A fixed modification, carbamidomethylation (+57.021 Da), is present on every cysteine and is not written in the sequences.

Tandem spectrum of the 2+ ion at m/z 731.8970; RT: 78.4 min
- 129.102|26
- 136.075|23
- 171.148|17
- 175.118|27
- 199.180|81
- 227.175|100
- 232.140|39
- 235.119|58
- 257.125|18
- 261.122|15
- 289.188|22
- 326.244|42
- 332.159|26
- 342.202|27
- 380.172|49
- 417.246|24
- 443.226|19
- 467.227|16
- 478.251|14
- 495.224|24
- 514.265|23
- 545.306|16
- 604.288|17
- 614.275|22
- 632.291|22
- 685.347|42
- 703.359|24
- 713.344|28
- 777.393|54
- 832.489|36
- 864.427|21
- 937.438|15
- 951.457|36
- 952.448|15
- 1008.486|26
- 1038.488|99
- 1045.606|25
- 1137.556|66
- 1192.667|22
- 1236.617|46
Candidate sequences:
#1 LLVVSSSPYLGDGR, probability 0.99
Theoretical neutral mass: 1461.7827 Da; Error: -2.3 ppm; Protein: Maestro heat-like repeat-containing protein family member 1 (MROH1, Q8NDA8); Position in protein: 543-556
What each peak is:
- 129.102|26 (?)
- 136.075|23 (imm(Y))
- 171.148|17 (?)
- 175.118|27 (y1)
- 199.180|81 (a2)
- 227.175|100 (b2)
- 232.140|39 (y2)
- 235.119|58 (?)
- 257.125|18 (?)
- 261.122|15 (PY internal)
- 289.188|22 (?)
- 326.244|42 (b3)
- 332.159|26 (?)
- 342.202|27 (?)
- 380.172|49 (?)
- 417.246|24 (?)
- 443.226|19 (?)
- 467.227|16 (y9-H2O^2+)
- 478.251|14 (?)
- 495.224|24 (?)
- 514.265|23 (?)
- 545.306|16 (?)
- 604.288|17 (?)
- 614.275|22 (?)
- 632.291|22 (?)
- 685.347|42 (?)
- 703.359|24 (?)
- 713.344|28 (?)
- 777.393|54 (y7)
- 832.489|36 (?)
- 864.427|21 (y8)
- 937.438|15 (?)
- 951.457|36 (y9)
- 952.448|15 (?)
- 1008.486|26 (?)
- 1038.488|99 (y10)
- 1045.606|25 (?)
- 1137.556|66 (y11)
- 1192.667|22 (?)
- 1236.617|46 (y12)

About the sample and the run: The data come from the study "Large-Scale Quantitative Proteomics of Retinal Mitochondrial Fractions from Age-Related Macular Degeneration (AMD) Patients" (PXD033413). The material is from Homo sapiens. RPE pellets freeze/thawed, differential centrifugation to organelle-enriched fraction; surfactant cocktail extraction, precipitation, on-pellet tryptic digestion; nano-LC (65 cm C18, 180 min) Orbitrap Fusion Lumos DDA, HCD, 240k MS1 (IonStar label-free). Digestion: trypsin. The instrument was Orbitrap Fusion Lumos.